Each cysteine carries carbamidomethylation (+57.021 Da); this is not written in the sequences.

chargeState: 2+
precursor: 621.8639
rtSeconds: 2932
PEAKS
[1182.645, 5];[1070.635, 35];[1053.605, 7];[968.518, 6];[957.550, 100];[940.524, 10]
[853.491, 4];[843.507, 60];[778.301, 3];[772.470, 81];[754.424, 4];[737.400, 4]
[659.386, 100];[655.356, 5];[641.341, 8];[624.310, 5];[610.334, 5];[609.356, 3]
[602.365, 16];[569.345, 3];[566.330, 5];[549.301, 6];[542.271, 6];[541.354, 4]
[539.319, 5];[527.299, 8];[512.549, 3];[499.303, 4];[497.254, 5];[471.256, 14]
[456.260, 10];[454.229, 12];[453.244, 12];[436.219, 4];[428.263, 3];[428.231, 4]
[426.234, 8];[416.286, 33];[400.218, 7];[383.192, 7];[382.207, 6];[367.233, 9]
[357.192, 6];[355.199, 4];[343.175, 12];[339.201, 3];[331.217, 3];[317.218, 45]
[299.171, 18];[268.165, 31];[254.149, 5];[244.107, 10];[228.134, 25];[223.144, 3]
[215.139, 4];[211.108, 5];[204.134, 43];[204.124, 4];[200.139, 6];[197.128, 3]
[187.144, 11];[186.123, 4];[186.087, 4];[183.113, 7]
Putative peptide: ATLNALGWVLGK - 0.99
Mods: none | Chemical formula: C58H95N15O15 | Calculated monoisotopic mass: 1241.7132 Da | Precursor error: +0.0 ppm | Intensity explained: 83% | Cleavages seen: 9 of 11 | Neutral mass: 1241.713 Da | Order not fixed by the main ion series: A1-T2, G11-K12
Annotation: y2 (204.13); y3 (317.22); y4 (416.29); y5 (602.37); y6 (659.39); y7 (772.47); y8 (843.51); y9 (957.55); y10 (1070.64); b4 (400.22); b5 (471.26); y2-H2O (186.12); y9-NH3 (940.52); y10-NH3 (1053.61); b3-H2O (268.17); b4-H2O (382.21); b4-NH3 (383.19); b5-H2O (453.24); b5-NH3 (454.23); b6-H2O (566.33); int NA (186.09); int TL-CO (187.14); int TL-H2O (197.13); int LN-CO (200.14); int TL (215.14); int LN (228.13); int GW (244.11); int LNA (299.17); int GWV (343.18); int LGW (357.19); int ALGW (428.23); int LGWV (456.26)

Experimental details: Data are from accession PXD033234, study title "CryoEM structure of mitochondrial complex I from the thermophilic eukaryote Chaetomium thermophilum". The material is from Thermochaetoides thermophila. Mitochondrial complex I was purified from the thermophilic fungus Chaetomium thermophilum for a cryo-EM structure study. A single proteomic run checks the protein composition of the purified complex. Conditions of this sample: material: purified mitochondrial complex I. Digestion protease: trypsin. MS instrument: Orbitrap Fusion Lumos | fragmentation: HCD.